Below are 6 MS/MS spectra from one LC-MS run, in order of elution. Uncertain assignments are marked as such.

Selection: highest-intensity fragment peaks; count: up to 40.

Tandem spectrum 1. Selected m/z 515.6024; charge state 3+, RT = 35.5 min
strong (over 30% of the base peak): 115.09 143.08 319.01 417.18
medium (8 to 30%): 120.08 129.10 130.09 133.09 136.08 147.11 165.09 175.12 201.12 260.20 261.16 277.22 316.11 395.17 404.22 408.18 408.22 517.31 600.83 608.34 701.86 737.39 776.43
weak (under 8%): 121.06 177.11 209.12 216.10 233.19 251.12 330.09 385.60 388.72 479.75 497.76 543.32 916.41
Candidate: unassigned
Observed mass: 1543.785 Da

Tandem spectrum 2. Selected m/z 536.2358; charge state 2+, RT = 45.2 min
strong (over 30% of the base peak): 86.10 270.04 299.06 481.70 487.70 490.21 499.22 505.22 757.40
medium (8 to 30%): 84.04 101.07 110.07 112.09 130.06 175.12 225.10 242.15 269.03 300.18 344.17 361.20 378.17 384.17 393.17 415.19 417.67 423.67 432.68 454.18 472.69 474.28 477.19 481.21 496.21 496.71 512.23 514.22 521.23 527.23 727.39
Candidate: no peptide assigned
Observed mass: 1070.457 Da

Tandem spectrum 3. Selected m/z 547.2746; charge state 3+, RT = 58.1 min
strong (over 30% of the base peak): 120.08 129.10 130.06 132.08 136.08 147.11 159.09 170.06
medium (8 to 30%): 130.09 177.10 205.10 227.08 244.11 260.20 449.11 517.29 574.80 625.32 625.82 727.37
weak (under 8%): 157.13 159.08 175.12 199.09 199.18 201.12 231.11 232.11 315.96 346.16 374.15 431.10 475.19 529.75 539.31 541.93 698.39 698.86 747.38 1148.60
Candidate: no reliable match
Observed mass: 1638.802 Da

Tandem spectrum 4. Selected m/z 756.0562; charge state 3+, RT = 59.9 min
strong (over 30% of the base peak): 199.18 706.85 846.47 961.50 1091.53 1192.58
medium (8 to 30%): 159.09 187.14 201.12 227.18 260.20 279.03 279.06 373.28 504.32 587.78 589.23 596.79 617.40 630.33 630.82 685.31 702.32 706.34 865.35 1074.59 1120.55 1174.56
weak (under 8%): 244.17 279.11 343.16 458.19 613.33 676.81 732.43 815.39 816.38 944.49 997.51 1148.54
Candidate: no reliable match
Observed mass: 2265.147 Da

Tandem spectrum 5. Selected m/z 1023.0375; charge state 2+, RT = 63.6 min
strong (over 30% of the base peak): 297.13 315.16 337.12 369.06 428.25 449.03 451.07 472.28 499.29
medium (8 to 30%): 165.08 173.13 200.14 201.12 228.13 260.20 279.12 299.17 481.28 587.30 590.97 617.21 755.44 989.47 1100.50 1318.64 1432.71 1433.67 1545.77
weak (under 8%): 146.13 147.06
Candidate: not identified
Observed mass: 2044.060 Da

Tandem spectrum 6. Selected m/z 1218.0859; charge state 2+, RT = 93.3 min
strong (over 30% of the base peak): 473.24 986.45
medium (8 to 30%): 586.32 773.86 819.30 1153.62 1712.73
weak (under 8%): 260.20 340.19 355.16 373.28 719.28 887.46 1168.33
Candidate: MLEEGFQDELNEIMGLLPSNR (0.60)
Observed mass: 2434.157 Da
Ions assigned:
m/z 473.24: y(4)
m/z 586.32: y(5)
m/z 887.46: y(8)

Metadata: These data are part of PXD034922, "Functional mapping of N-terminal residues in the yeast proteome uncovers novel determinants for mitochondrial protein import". Organism of origin: Saccharomyces cerevisiae. The protein sample was treated with trypsin for digestion. Spectra from Q Exactive, fragmentation method HCD.